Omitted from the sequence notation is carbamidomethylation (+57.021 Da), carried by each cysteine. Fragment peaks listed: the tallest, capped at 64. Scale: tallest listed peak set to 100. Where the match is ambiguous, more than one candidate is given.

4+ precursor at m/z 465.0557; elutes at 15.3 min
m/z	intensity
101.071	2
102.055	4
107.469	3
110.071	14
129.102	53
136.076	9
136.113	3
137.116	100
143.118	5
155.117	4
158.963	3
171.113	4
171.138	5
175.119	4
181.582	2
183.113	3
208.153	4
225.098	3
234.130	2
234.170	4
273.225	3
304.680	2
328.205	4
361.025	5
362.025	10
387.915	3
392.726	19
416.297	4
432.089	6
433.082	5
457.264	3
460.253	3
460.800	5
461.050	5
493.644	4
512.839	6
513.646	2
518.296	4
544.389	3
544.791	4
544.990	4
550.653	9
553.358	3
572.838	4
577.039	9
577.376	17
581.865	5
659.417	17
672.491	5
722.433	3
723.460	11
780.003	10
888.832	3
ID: KAVLKGVHSHKKKKIR
Match confidence: 0.99
Formula: C84H153N29O18; Mass error: -0.6 ppm; Bond coverage: 11 of 15; Organism: Homo sapiens; Measured neutral mass: 1856.194 Da
Peak annotations: 110.071: immonium H | 175.119: y1+ | 183.113: b2-NH3+ | 387.915: y9+++ | 416.297: y3+ | 460.800: p-NH3++++ | 461.050: p-NH3++++ isotope | 512.839: y8++ | 544.389: y4+ | 553.358: y14+++ | 577.039: y15+++ | 577.376: y15+++ isotope | 659.417: y11++ | 672.491: y5+ | 723.460: y12++ | 780.003: y13++

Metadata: The sample comes from Homo sapiens. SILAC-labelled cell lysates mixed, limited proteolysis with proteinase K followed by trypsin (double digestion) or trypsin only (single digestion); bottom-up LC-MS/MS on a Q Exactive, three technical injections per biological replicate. Conditions of this sample: material: cell lysate; method: SILAC, Q Exactive; silac pair: MCF-10A vs MCF-7. Digest: trypsin. Spectra were acquired by HCD fragmentation.